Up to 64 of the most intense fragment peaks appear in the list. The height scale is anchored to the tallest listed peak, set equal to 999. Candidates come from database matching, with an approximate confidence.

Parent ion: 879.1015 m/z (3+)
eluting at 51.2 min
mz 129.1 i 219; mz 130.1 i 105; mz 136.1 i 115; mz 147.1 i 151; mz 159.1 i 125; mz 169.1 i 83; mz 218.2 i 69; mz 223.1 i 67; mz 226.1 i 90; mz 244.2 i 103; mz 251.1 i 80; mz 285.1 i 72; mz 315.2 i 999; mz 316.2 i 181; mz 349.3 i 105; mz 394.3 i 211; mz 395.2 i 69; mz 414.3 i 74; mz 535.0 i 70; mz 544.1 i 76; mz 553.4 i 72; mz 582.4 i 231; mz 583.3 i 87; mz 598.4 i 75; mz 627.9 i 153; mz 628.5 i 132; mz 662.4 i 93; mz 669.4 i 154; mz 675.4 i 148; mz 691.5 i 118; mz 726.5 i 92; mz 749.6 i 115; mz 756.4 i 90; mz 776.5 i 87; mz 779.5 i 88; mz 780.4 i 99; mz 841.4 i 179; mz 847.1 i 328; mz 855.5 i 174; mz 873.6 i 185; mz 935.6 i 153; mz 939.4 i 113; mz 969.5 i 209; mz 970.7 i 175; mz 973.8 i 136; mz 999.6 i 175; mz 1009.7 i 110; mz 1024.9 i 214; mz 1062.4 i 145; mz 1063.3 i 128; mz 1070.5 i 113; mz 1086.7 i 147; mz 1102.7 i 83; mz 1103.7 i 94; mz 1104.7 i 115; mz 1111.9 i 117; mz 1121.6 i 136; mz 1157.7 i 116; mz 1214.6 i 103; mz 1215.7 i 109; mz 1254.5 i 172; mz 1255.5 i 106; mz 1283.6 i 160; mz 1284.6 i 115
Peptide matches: {"KPPAPPSPVQSQS[+79.9663]PSTNWSPAVPAK": "95%"}
Theoretical neutral mass: 2634.2843 Da
Precursor error: -0.6 ppm
Share of listed intensity explained: 52%
Cleavages seen: 17 of 24
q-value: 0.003
Organism: Mus musculus
Order not shown by the fragments: K1-P2, P3-A4, P5-S7, P8-Q10, P20-A21
Identified fragments:
  147.1 y1
  218.2 y2
  315.2 y3
  414.3 y4
  582.4 y6
  669.4 y7
  855.5 y8
  969.5 y9
  1070.5 y10
  1157.7 y11
  627.9 y12(2+)
  1121.6 y21(2+)
  226.1 b2
  394.3 b4
  675.4 b7
  999.6 b10
  1086.7 b11
  544.1 b11(2+)
  1214.6 b12
  691.5 b13(2+)
  129.1 y1-H2O
  662.4 y13-H3PO4(2+)
  726.5 y14-H3PO4(2+)
  1102.7 b21-H2O(2+)
  1111.9 b21(2+) or b22-H3PO4(2+)
  1254.5 y12 or y24(2+)
  159.1 imm(W)
  395.2 b4 iso1
  583.3 y6 iso1

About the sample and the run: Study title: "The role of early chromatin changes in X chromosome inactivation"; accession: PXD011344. The analysed material came from Mus musculus. Proteins were proteolysed with trypsin. The fragmentation method was HCD, and the measurements were made on Orbitrap Fusion. Low-resolution MS/MS; allow 0.5 m/z on fragment masses.